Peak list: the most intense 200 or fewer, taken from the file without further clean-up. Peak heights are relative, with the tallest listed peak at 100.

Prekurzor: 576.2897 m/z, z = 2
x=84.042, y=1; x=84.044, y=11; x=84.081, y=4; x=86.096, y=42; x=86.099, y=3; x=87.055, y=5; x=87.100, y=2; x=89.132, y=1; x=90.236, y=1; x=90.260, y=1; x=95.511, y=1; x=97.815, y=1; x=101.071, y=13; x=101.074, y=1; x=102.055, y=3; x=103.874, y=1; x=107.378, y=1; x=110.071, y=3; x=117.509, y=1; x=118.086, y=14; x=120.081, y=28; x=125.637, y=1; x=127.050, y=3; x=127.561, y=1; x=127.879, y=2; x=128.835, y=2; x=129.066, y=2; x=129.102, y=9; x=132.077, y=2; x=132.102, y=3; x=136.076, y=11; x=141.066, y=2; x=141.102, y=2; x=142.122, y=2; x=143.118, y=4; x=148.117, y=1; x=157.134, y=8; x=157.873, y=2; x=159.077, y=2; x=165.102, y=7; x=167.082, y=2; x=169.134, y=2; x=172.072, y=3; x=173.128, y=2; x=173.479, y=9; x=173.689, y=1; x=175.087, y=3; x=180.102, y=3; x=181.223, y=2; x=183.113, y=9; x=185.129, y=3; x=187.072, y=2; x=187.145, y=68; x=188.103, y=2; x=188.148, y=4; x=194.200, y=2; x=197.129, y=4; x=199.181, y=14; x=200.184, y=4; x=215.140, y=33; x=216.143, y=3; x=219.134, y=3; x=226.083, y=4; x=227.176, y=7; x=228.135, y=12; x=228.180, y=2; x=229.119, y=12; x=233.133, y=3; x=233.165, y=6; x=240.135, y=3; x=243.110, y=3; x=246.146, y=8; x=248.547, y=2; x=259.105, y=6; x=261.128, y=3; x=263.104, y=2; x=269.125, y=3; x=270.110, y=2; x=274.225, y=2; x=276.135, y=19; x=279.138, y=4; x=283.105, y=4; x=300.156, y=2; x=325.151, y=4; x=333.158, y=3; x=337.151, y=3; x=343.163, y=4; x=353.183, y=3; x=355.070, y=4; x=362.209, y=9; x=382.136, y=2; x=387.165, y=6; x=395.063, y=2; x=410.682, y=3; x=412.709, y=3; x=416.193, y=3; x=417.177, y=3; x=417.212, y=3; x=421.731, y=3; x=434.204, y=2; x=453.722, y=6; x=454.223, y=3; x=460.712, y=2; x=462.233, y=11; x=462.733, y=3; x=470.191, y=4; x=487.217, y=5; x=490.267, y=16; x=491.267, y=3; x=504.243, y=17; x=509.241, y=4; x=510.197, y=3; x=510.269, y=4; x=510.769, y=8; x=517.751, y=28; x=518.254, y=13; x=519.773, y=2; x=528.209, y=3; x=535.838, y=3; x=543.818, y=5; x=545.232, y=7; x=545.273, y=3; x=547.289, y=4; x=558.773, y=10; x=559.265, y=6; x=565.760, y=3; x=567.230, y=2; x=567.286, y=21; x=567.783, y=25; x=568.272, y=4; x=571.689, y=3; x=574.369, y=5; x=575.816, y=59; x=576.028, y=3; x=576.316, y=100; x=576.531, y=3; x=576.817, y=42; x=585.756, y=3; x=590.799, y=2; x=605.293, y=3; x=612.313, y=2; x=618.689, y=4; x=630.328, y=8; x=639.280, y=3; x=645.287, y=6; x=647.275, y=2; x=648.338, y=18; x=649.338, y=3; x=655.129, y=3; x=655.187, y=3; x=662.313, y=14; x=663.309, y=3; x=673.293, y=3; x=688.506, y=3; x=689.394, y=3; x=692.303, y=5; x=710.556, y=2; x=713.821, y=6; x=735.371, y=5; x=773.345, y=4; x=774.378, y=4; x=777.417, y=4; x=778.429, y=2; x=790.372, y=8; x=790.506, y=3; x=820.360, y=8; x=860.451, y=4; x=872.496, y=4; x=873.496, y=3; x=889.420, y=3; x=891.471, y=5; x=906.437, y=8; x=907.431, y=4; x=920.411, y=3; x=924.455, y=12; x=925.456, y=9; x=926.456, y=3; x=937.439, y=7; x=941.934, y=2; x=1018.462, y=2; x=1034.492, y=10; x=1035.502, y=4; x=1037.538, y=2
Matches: {"TIFQGTSGNQV": 0.99}
Mods: none
Chemical formula: C49H78N14O18
Mass error: +2.6 ppm
Explained intensity: 43%
Protein: AT-rich interactive domain-containing protein 2 (ARID2, Q68CP9)
Position in protein: 1162-1172
Organism: Homo sapiens
Measured neutral mass: 1150.565 Da
Stretches of unproven order: T1-I2, G8-N9
Interpreted peaks:
84.04  imm Q-NH3
86.10  imm L/I
87.06  imm N
87.10  imm L/I iso1
101.07  imm Q
118.09  y1
120.08  imm F
141.07  internal-GT-H2O
159.08  internal-GT
172.07  internal-GN
187.15  a2
188.15  a2 iso1
197.13  b2-H2O
215.14  b2
216.14  b2 iso1
228.14  y2-H2O
229.12  y2-NH3
243.11  internal-NQ
246.15  y2
259.11  internal-SGN
276.14  internal-FQ
333.16  internal-FQG
343.16  y3-NH3
362.21  b3
387.17  internal-SGNQ
417.21  y4
434.20  internal-FQGT
487.22  y5-NH3
490.27  b4
491.27  b4 iso1
504.24  y5
547.29  b5
567.29  p-H2O²⁺
567.78  p-NH3²⁺
605.29  y6
630.33  b6-H2O
645.29  y7-NH3
648.34  b6
649.34  b6 iso1
662.31  y7
735.37  b7
773.35  y8-NH3
774.38  b8-H2O
790.37  y8
906.44  b9
920.41  y9-NH3
937.44  y9
1034.49  b10
1035.50  b10 iso1

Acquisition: Species sampled: Homo sapiens. Experimental condition: run type: fraction series; strain: SK-N-MC expressing HLA-A*02:01; material: cells; health: Ewing sarcoma; treatment: interferon gamma; dose: 100 IU/mL; time: 24 h; extract: HLA class I peptides (bb7.2 immunoprecipitation); fraction: 5. Peptides analyzed as is, no protease digest. MS2 spectra: HCD, acquired on Orbitrap Fusion.